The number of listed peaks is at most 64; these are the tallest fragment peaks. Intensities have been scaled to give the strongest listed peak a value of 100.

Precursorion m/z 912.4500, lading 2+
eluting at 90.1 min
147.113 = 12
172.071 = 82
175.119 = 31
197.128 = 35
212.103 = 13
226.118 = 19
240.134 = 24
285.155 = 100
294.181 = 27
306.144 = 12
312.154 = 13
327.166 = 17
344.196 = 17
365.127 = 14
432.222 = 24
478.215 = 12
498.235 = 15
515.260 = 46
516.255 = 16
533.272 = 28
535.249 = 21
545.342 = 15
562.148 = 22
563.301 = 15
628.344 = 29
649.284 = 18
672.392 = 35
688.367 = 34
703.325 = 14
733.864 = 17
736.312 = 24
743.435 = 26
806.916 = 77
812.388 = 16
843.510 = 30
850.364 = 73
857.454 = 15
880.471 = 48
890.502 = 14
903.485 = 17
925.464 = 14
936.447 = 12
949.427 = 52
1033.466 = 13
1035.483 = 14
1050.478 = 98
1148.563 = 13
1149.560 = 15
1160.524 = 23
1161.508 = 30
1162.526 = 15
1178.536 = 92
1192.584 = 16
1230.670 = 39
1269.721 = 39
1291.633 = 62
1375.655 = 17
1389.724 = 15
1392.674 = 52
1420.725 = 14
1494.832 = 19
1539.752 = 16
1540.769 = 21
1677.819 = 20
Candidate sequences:
#1 [Carbamyl]-QLFTLQTVNSNGTSDR	confident, 99%
Modifications: carbamylation on the N-terminus | Monoisotopic mass: 1822.8810 Da | Precursor error: +2.5 ppm | Bonds covered: 12 of 15 | Neutral mass: 1822.885 Da
Peak annotations: 175.119 is y1, 535.249 is y5, 649.284 is y6, 736.312 is y7, 850.364 is y8, 949.427 is y9, 1050.478 is y10, 1178.536 is y11, 1291.633 is y12, 1392.674 is y13, 1539.752 is y14, 172.071 is b1, 285.155 is b2, 432.222 is b3, 533.272 is b4, 1033.466 is y10-NH3, 1160.524 is y11-H2O, 1161.508 is y11-NH3, 1375.655 is y13-NH3, 515.260 is b4-H2O, 516.255 is b4-NH3, 628.344 is b5-H2O, 857.454 is b7-H2O

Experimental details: organism=Homo sapiens. Sample conditions: strain: NB4; material: cells; medium: RPMI-1640; method: label-free nanoLC-MS/MS, Q Exactive, Top10 HCD. Proteins were digested with trypsin. Dissociation method: HCD.